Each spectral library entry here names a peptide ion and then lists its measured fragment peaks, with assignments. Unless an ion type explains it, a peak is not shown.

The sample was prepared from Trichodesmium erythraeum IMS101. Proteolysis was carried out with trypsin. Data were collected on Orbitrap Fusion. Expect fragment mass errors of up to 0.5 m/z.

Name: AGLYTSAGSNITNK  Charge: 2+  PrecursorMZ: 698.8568
129.09 : 9 = b2
136.05 : 63 = imm Y
147.01 : 8 = y1
242.10 : 42 = b3
261.07 : 24 = y2
345.15 : 5 = y3-NH3
362.20 : 53 = y3
363.12 : 9 = y3+i
377.17 : 16 = a4
457.25 : 7 = y4-H2O
475.29 : 7 = y4
575.12 : 6 = b6-H2O
589.27 : 10 = y5
593.25 : 5 = b6
676.29 : 10 = y6
715.29 : 7 = y7-H2O
716.34 : 7 = y7-NH3
733.30 : 69 = y7
734.33 : 34 = y7+i
804.35 : 50 = y8
805.36 : 18 = y8+i
874.36 : 11 = y9-NH3
891.37 : 100 = y9
892.42 : 21 = y9+i
974.44 : 11 = y10-H2O
992.41 : 79 = y10
993.41 : 32 = y10+i
1137.45 : 11 = y11-H2O
1155.53 : 21 = y11
1156.48 : 10 = y11+i
Estimated confidence: 99%

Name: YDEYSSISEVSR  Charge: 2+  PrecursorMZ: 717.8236
175.07 : 6 = y1
244.99 : 17 = y2-NH3
251.05 : 19 = a2
279.12 : 49 = b2
361.11 : 14 = y3
389.99 : 9 = b3-H2O
408.06 : 22 = b3
409.09 : 7 = b3+i
490.10 : 10 = y4
543.05 : 8 = a4
577.10 : 44 = y5
690.30 : 15 = y6
777.32 : 57 = y7
778.30 : 8 = y7+i
864.40 : 100 = y8
865.35 : 17 = y8+i
1027.37 : 40 = y9
1028.32 : 22 = y9+i
1156.45 : 9 = y10
1271.49 : 16 = y11
1272.39 : 7 = y11+i
Estimated confidence: 99%